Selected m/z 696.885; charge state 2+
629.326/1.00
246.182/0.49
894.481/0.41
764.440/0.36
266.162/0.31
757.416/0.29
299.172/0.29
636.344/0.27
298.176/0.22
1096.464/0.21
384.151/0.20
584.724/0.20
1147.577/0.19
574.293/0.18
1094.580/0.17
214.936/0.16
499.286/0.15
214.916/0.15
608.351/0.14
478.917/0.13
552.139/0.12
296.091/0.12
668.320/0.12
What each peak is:
- 246.182: y2 +VK
- 629.326: y7
- 757.416: y8 +K
- 894.481: y9 +H
- 1094.580: y10 +K(lac)
- 299.172: b3 +ANI
- 499.286: b4 +K(lac)
- 636.344: b5 +H
- 764.440: b6 +K
- 1147.577: b11
- 574.293: b11 2+
- 608.351: a5
- 266.162: int(HK)
- 384.151: int(PGGGD)
Proposed sequence: ANIK(lac)HKPGGGDVK 40%

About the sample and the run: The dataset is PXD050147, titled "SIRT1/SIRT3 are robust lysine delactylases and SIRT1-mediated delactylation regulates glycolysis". The sample under study is from Homo sapiens. HepG2 cell lysates were digested in solution with trypsin. Peptides were enriched with pan anti-Kla or pan anti-Kac antibody beads in NETN buffer, eluted with 0.1% TFA, and analysed label-free on a Q Exactive HF. Peptides were produced with trypsin as the protease. Data were collected with HCD fragmentation on Q Exactive HF.